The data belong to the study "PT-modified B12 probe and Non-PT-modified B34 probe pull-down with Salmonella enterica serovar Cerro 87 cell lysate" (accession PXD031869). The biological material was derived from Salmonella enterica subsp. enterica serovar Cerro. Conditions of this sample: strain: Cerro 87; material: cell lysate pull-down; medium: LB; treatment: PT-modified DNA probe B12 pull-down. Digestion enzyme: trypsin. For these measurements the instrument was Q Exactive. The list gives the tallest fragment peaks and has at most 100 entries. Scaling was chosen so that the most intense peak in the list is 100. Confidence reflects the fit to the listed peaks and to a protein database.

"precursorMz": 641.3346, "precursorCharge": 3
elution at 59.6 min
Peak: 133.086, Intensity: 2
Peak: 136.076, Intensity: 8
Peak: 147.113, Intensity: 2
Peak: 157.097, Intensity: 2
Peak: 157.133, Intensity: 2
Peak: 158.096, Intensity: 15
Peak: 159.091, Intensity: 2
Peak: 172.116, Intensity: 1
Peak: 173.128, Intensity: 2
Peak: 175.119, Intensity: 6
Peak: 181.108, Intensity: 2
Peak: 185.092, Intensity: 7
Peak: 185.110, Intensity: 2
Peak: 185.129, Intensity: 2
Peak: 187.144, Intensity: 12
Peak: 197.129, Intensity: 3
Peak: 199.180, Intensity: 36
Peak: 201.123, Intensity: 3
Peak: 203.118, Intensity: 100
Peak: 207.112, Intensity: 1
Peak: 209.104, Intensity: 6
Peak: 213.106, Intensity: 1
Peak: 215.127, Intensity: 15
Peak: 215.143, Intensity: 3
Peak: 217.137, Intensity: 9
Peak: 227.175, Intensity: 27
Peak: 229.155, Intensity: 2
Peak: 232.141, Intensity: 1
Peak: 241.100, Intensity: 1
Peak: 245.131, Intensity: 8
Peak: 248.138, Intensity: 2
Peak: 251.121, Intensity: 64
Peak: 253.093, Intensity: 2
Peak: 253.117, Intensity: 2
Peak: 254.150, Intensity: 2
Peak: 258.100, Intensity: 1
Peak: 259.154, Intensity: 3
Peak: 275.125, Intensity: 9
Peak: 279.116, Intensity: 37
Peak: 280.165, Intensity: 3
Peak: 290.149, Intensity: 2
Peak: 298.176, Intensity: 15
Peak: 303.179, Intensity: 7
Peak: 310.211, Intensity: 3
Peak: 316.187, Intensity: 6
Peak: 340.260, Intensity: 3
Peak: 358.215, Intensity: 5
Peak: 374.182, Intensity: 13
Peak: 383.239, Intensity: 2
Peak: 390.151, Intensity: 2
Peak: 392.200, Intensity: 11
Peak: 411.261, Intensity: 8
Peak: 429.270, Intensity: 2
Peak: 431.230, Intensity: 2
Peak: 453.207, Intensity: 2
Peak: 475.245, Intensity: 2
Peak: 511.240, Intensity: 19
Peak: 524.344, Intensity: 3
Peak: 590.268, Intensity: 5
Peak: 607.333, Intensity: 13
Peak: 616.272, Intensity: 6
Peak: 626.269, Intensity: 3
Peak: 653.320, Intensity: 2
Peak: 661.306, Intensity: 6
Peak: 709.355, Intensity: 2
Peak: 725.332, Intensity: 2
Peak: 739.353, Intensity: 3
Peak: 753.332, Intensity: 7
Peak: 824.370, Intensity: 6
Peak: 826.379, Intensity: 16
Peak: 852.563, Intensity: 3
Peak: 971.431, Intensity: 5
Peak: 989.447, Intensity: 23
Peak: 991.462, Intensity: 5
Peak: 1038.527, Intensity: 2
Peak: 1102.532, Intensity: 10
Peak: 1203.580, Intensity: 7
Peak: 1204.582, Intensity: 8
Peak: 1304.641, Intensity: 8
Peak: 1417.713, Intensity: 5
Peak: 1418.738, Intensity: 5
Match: FMLILTTLYSLDHHAF
P(correct): 99%
Chemical formula: C92H136N20O23S
Monoisotopic mass: 1920.9808 Da
Error: +0.6 ppm
Matched intensity: 40%
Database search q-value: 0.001
Neutral mass: 1920.982 Da
Residues the ladder does not order: F1-M2, L5-T6, H14-F16
Peaks accounted for:
- 374.182: y3
- 511.240: y4
- 626.269: y5
- 739.353: y6
- 826.379: y7
- 989.447: y8
- 1102.532: y9
- 1203.580: y10
- 1417.713: y12
- 709.355: y12(2+)
- 279.116: b2
- 392.200: b3
- 971.431: y8-H2O
- 251.121: a2
- 298.176: int. LTT-H2O
- 316.187: int. LTT
- 340.260: int. LIL
- 358.215: int. MLI
- 390.151: int. DHH
- 429.270: int. ILTT
- 453.207: int. SLDH
- 136.076: imm. Y
- 1204.582: y10 M+1